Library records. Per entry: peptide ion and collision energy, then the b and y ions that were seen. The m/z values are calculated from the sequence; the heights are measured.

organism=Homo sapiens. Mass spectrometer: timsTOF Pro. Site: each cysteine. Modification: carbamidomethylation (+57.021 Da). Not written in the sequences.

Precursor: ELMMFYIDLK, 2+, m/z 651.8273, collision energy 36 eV
243.13 / 0.32 = b2
374.17 / 0.37 = b3
375.22 / 0.42 = y3
488.31 / 0.45 = y4
651.37 / 0.60 = y5
652.28 / 0.48 = b5
798.44 / 1.00 = y6
929.48 / 0.65 = y7
1060.52 / 0.52 = y8

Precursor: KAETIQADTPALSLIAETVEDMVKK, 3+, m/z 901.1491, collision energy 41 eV
371.71 / 0.67 = b7++
374.28 / 0.61 = y3
505.32 / 0.74 = y4
528.27 / 1.00 = b10++
543.31 / 0.45 = b5
563.79 / 0.17 = b11++
575.29 / 0.76 = y10++
620.33 / 0.50 = b12++
620.34 / 0.65 = y5
631.84 / 0.79 = y11++
663.85 / 0.84 = b13++
671.37 / 0.55 = b6
688.38 / 0.98 = y12++
720.39 / 0.88 = b14++
742.41 / 0.07 = b7
749.39 / 0.52 = y6
812.45 / 0.73 = b16++
848.45 / 0.59 = y7
949.50 / 0.37 = y8
958.48 / 0.41 = b9
980.52 / 0.65 = y18++
1078.54 / 0.72 = y9
1080.07 / 0.47 = y20++
1126.57 / 0.57 = b11
1149.58 / 0.45 = y10
1187.13 / 0.69 = y22++
1239.66 / 0.53 = b12
1262.67 / 0.21 = y11
1462.78 / 0.39 = y13

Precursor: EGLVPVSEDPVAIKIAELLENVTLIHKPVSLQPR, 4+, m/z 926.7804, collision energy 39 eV
300.16 / 1.00 = b3
399.22 / 0.49 = b4
595.34 / 0.88 = b6
796.47 / 0.47 = y7
801.48 / 0.51 = y14++
809.96 / 0.60 = b16++
926.45 / 0.42 = b9
979.08 / 0.85 = y17++
1043.60 / 0.69 = y18++
1061.62 / 0.47 = y9
1079.12 / 0.14 = y19++
1135.67 / 0.62 = y20++
1199.71 / 0.29 = y21++

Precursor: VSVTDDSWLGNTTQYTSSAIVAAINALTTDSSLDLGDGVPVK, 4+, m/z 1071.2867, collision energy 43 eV
343.23 / 1.00 = y3
499.32 / 0.47 = y5
671.37 / 0.12 = y7
704.31 / 0.16 = b7
784.46 / 0.84 = y8
890.39 / 0.36 = b8
899.48 / 0.42 = y9
1060.49 / 0.33 = b10
1078.58 / 0.52 = y22++
1099.60 / 0.22 = y11
1301.66 / 0.46 = y13

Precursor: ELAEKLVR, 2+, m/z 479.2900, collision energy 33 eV
314.17 / 0.38 = b3
515.37 / 0.94 = y4
644.41 / 0.55 = y5
715.45 / 1.00 = y6
828.53 / 0.63 = y7

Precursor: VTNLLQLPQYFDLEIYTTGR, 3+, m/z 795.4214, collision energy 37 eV
217.62 / 0.62 = y4++
315.17 / 0.39 = b3
333.19 / 0.46 = y3
428.25 / 0.37 = b4
434.24 / 0.60 = y4
541.33 / 0.42 = b5
597.30 / 0.83 = y5
669.39 / 1.00 = b6
710.38 / 0.40 = y6
782.48 / 0.34 = b7
801.89 / 0.47 = y13++
839.43 / 0.81 = y7
858.44 / 0.32 = y14++
879.53 / 0.06 = b8
952.51 / 0.33 = y8
1007.59 / 0.26 = b9
1067.54 / 0.52 = y9
1377.67 / 0.06 = y11

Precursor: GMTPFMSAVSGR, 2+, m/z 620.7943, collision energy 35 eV
418.24 / 0.76 = y4
489.28 / 0.48 = y5
576.31 / 0.37 = y6
707.35 / 0.81 = y7
854.42 / 1.00 = y8
951.47 / 0.80 = y9
1052.52 / 0.19 = y10

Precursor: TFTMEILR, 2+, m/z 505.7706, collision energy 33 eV
350.17 / 0.68 = b3
401.29 / 1.00 = y3
530.33 / 0.74 = y4
661.37 / 0.46 = y5
762.42 / 0.88 = y6
909.49 / 0.33 = y7

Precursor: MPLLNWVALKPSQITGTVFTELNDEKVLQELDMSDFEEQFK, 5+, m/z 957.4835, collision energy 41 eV
551.28 / 0.77 = y4
569.31 / 0.56 = b5
580.75 / 0.74 = y9++
638.26 / 0.77 = y10++
680.33 / 0.70 = y5
739.91 / 0.68 = b13++
755.39 / 0.52 = b6
796.46 / 0.53 = b14++
827.39 / 0.47 = y6
854.46 / 0.21 = b7
875.49 / 0.48 = b16++
925.50 / 0.23 = b8
926.01 / 0.59 = b17++
929.43 / 0.42 = y15++
942.42 / 0.67 = y7
975.55 / 1.00 = b18++
1029.45 / 0.58 = y8
1038.58 / 0.36 = b9
1049.08 / 0.46 = b19++
1099.61 / 0.40 = b20++
1160.49 / 0.46 = y9
1275.52 / 0.40 = y10

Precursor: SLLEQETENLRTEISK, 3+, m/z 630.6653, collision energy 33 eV
117.58 / 0.09 = y2++
234.14 / 1.00 = y2
347.23 / 0.58 = y3
480.78 / 0.88 = y8++
660.34 / 0.78 = y11++
724.37 / 0.94 = y12++
733.42 / 0.66 = y6
788.89 / 0.73 = y13++
845.44 / 0.86 = y14++
846.50 / 0.53 = y7
1319.68 / 0.09 = y11
1447.74 / 0.52 = y12